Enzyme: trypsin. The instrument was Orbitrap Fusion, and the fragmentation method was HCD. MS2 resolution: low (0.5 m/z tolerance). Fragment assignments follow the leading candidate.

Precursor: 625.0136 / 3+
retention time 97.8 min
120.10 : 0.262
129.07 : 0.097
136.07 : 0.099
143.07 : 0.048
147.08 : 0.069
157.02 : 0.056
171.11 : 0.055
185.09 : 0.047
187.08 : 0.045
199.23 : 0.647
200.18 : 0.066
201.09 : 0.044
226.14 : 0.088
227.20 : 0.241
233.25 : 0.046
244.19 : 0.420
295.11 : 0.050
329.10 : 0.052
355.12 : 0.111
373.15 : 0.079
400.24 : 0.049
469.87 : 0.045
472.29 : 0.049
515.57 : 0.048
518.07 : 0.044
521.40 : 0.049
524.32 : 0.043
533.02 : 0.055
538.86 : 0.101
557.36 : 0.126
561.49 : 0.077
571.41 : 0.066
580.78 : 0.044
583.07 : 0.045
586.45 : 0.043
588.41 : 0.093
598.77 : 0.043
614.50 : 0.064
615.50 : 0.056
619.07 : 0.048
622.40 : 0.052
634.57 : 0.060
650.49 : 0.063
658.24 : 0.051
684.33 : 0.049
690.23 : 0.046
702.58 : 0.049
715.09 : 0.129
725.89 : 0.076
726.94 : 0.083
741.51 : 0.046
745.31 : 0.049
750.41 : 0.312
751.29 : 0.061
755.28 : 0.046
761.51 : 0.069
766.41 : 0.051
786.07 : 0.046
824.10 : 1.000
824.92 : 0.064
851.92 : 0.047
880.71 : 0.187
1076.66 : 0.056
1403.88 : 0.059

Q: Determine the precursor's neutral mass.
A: 1872.019 Da = 3 × (m/z − 1.00728).

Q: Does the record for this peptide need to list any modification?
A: Nope.

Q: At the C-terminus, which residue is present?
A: That is lysine (K).

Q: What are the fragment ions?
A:
- y15 2+, 824.10
- a2, 199.23
- y2, 244.19
- y14 2+, 750.41
- imm(F), 120.10
- b2, 227.20
- y16 2+, 880.71
- y13 2+, 715.09
- y10 2+, 557.36
- y3-H2O, 355.12
- y1-H2O, 129.07
- y2-H2O, 226.14
- y3, 373.15
- y1, 147.08
- y5, 571.41
- y12 2+, 650.49
- y4, 472.29
- y6, 684.33
- y3 2+, 187.08
- b9 2+, 524.32

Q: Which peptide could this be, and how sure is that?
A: LLFAEADRMAALVVEPK
Estimated confidence: secure, 99%

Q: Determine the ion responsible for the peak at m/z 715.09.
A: m/z 715.09 is assigned as y13 2+, that is, the last 13 residues (EADRMAALVVEPK), charge 2+.

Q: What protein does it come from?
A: Insulinase family protein (N4G62_17790, A0ABU5LVC7, Sphingomonas sanguinis), residues 134 to 150 (shared; other genes: 4).

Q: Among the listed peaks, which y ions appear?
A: y1, y2, y3, y4, y5, y6, y10, y12, y13, y14, y15 and y16.

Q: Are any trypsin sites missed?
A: Cleavage did not occur after R8; the total is 1.